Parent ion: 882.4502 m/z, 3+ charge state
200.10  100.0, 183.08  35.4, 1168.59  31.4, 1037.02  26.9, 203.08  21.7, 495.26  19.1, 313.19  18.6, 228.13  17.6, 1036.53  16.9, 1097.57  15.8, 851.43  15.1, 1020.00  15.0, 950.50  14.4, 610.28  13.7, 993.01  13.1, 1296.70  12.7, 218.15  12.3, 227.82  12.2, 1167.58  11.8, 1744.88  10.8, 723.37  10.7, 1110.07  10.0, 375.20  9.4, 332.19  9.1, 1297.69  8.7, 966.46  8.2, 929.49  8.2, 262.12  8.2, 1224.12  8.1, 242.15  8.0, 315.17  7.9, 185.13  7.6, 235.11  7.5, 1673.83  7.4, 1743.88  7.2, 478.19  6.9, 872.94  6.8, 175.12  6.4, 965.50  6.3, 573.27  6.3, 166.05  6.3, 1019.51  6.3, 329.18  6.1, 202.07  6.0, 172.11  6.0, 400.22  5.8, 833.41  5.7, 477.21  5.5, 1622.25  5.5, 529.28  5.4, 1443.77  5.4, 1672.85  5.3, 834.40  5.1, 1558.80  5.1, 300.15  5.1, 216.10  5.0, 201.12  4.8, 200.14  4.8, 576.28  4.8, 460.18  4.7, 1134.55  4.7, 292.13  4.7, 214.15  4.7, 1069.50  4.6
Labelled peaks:
mz,ion
218.15,y_2 +AK
332.19,y_3 +N
495.26,y_4 +Y
610.28,y_5 +D
723.37,y_6 +L
851.43,y_7 +Q
950.50,y_8 +V
1097.57,y_9 +F
1168.59,y_10 +A
1296.70,y_11 +K
1443.77,y_12 +F
1672.85,y_14 +DN
1743.88,y_15 +A
993.01,y_18++ +GAI
1036.53,y_19++ +S
1110.07,y_20++ +F
200.10,b_2 +AQ
313.19,b_3 +L
200.14,y_2-H2O
201.12,y_2-NH3
315.17,y_3-NH3
833.41,y_7-H2O
834.40,y_7-NH3
183.08,b_2-NH3
172.11,a_2
185.13,internal AI
214.15,internal QL-CO
216.10,internal SGA
228.13,internal LN
235.11,internal FS
242.15,internal QL
262.12,internal NF
292.13,internal FSG
300.15,internal IAD
329.18,internal SGAI
375.20,internal LNF
1744.88,y_15 iso1
Putative IDs:
1) AQLNFSGAIADNFKAFVQLDYNAK 50%
2) AQINFSGAIADNFKAFVQLDYNAK 50%
Measured neutral mass: 2644.329 Da

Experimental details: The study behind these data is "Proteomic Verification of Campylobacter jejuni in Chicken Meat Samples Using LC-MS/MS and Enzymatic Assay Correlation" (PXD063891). The biological source of the sample is Campylobacter jejuni. Colonies lysed in urea or SDS loading buffer with heat, short SDS-PAGE stacking into one band, in-gel trypsin digestion, desalting; nanoLC C18 20-min gradient, Orbitrap Exploris 240 positive mode DDA. The digestion used trypsin. Recorded on Orbitrap Exploris 240.